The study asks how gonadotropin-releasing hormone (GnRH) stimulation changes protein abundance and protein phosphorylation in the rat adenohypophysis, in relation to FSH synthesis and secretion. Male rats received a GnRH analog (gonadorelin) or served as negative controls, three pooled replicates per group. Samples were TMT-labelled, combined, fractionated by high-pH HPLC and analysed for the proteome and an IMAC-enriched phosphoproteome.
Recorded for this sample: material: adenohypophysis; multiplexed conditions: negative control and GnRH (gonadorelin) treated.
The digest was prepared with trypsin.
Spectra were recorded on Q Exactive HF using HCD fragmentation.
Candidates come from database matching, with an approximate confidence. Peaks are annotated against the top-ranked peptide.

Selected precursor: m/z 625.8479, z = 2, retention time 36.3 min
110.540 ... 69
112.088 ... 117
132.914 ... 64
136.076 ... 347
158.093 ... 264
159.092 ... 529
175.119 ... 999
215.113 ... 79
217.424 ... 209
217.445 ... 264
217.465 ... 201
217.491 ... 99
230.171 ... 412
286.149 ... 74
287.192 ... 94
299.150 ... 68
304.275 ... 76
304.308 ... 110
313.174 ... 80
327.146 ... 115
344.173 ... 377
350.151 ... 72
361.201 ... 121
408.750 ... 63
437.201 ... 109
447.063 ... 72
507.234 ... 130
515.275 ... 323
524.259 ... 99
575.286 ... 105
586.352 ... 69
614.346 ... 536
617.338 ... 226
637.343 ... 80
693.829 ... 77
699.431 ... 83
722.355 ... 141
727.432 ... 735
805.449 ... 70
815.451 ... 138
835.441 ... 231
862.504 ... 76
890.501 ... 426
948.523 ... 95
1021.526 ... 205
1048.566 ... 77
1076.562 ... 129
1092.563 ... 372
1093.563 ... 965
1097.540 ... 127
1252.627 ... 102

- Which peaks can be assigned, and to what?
  175.119: y1
361.201: y2
524.259: y3
637.343: y4
287.192: b1
515.275: b3
614.346: b4
727.432: b5
890.501: b6
1076.562: b7
158.093: y1-17
344.173: y2-17
507.234: y3-17
586.352: a4
699.431: a5
617.338: p-17^2
350.151: YW internal
112.088: immonium R-17
136.076: immonium Y
159.092: immonium W
230.171: tag ion

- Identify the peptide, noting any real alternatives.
  (tmt)-GNNVLYWR
Match confidence: 0.99